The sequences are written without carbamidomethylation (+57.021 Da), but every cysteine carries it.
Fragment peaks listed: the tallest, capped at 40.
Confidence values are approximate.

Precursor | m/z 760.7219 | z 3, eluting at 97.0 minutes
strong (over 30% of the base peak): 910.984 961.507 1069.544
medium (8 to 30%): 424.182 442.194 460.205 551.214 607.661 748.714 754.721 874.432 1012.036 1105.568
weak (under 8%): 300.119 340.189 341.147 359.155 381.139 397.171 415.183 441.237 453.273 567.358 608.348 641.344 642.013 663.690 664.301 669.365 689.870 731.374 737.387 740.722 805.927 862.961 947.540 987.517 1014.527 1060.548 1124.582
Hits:
* AADTTPIEILMHLPLLCEDK (99%)
Modifications: only the fixed ones
Molecular formula: C100H166N24O32S2
Calculated mass: 2279.1541 Da
Error: -4.5 ppm
Intensity explained: 74%
Bond coverage: 10 of 19
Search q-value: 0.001
Termini: one end was not made by the enzyme
Stretches of unproven order: P6-I7, E8-M11, P14-L15, C17-K20
Annotated peaks:
340.189 int. PIE
341.147 b4-18
359.155 b4
415.183 int. DTTP
441.237 int. TPIE
442.194 b5-18
453.273 int. PIEI
460.205 b5
551.214 y4
664.301 y5
754.721 precursor-18^3
805.927 y13^2
874.432 y7
910.984 y15^2
961.507 y16^2
987.517 y8
1012.036 y17^2
1060.548 y18-18^2
1069.544 y18^2
1124.582 y9

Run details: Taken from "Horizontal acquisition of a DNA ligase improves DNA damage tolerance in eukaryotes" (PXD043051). Sample origin: Adineta vaga. Experimental condition: material: whole animal soluble protein extract. Proteins were digested with trypsin. Measured on timsTOF Pro.